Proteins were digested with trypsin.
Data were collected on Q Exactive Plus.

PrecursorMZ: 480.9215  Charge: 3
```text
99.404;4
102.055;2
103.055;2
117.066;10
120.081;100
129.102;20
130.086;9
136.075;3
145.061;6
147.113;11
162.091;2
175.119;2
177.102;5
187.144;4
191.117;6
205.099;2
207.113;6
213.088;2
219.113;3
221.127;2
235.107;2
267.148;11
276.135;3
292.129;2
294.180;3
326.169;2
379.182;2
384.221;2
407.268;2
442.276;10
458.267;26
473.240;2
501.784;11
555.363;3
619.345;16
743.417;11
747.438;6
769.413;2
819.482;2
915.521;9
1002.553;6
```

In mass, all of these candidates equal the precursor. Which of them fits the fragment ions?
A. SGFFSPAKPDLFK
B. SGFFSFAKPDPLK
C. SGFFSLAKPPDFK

Option: A; peptide: SGFFSPAKPDLFK. The matched b and y ions number 11 for A, 7 for B and 8 for C.

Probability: 99%
Identified fragments:
147.11  y1 +K
294.18  y2 +F
407.27  y3 +L
619.35  y5 +PD
747.44  y6 +K
915.52  y8 +PA
458.27  y8^2
1002.55  y9 +S
501.78  y9^2
145.06  b2 +SG
292.13  b3 +F
129.10  y1-18
130.09  y1-17
117.07  a2
207.11  int. FS-28
213.09  int. PD
235.11  int. FS
326.17  int. PDL
384.22  int. SPAK
473.24  int. PDLF
120.08  imm(F)